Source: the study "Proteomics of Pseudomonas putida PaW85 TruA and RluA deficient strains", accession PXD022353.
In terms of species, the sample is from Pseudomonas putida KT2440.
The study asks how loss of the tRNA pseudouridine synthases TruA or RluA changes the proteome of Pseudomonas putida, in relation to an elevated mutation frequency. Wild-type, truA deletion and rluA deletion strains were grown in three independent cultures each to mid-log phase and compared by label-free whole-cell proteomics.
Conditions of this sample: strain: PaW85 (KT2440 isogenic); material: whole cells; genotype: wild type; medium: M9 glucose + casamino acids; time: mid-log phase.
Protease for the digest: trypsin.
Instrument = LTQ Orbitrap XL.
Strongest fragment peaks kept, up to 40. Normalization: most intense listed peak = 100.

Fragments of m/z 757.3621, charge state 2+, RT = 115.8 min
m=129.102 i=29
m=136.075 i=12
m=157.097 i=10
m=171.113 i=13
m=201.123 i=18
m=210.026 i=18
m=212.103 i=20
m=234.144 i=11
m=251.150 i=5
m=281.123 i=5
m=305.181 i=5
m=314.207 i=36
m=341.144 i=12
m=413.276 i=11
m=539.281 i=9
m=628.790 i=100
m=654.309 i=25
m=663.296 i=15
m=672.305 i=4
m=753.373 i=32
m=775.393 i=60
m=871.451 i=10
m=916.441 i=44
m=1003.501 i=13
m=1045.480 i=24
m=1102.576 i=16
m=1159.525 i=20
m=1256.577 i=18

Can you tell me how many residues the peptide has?
A total of 14 residues.

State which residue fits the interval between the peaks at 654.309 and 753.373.
The residue matching the gap of 99.064 is valine (V), residue mass 99.068.

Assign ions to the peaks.
234.144	y2
305.181	y3
539.281	y5
654.309	y6
753.373	y7
916.441	y8
1045.480	y9
1159.525	y10
1256.577	y11
628.790	y11^2
672.305	y12^2
171.113	b2
129.102	y1-18
663.296	y12-18^2
212.103	int PN
341.144	int PNE
136.075	Y immonium

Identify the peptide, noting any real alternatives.
LGSPNEYVDYAASK
Match probability: 0.99
Lower-ranked matches: none

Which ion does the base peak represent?
What appears at m/z 628.790 is y11^2, namely the last 11 residues (PNEYVDYAASK), charge 2+.

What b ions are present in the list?
b2.